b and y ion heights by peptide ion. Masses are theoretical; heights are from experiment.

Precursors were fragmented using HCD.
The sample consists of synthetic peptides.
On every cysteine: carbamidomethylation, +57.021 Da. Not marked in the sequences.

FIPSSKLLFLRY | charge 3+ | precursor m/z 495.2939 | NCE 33
182.0812   5 [y_1]
261.1598   13 [b_2]
338.1823   7 [y_2]
451.2664   13 [y_3]
476.8026   11 [y_7++]
520.3186   10 [y_8++]
563.8346   29 [y_9++]
598.3348   44 [y_4]
612.3610   100 [y_10++]
711.4188   62 [y_5]
824.5029   60 [y_6]
952.5978   14 [y_7]
1039.6299   22 [y_8]
1126.6619   18 [y_9]

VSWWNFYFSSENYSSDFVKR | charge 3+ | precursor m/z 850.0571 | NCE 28
175.1190   20 [y_1]
187.1077   10 [b_2]
303.2139   3 [y_2]
402.2823   4 [y_3]
549.3508   11 [y_4]
558.2776   3 [y_9++]
559.2664   4 [b_4]
664.3777   6 [y_5]
666.3149   14 [y_11++]
709.8309   32 [y_12++]
751.4097   6 [y_6]
783.3652   47 [y_13++]
820.3777   4 [b_6]
838.4418   29 [y_7]
864.8969   61 [y_14++]
938.4310   50 [y_15++]
995.4525   100 [y_16++]
1001.5051   13 [y_8]
1088.4922   76 [y_17++]
1115.5480   15 [y_9]
1181.5319   26 [y_18++]
1225.0479   25 [y_19++]
1244.5906   5 [y_10]
1331.6227   6 [y_11]
1418.6547   11 [y_12]

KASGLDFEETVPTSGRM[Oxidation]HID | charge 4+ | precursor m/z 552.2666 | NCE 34
134.0448   13 [y_1]
200.1394   4 [b_2]
247.1288   11 [y_2]
286.6556   1 [b_6++]
287.1714   2 [b_3]
343.8309   6 [y_9+++]
344.1658   2 [y_5++]
344.1928   2 [b_4]
360.1898   3 [b_7++]
384.1878   2 [y_3]
416.1925   3 [y_7++]
424.7111   1 [b_8++]
457.2769   12 [b_5]
466.7164   5 [y_8++]
489.2324   1 [b_9++]
515.2427   100 [y_9++]
539.7562   2 [b_10++]
564.7770   10 [y_10++]
572.3038   44 [b_6]
615.3008   5 [y_11++]
679.8221   7 [y_12++]
719.3723   19 [b_7]
744.3434   4 [y_13++]
744.3458   4 [y_6]
831.3777   6 [y_7]
848.4149   9 [b_8]
932.4254   6 [y_8]
977.4575   3 [b_9]
1029.4781   15 [y_9]
1078.5051   2 [b_10]

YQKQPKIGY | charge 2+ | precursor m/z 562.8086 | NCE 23
182.0812   15 [y_1]
239.1026   15 [y_2]
292.1292   67 [b_2]
352.1867   7 [y_3]
417.2476   33 [y_7++]
420.2242   16 [b_3]
443.7609   34 [b_7++]
481.2769   24 [y_8++]
548.2827   53 [b_4]
577.3344   75 [y_5]
705.3930   26 [y_6]
773.4304   7 [b_6]
833.4880   100 [y_7]
886.5145   10 [b_7]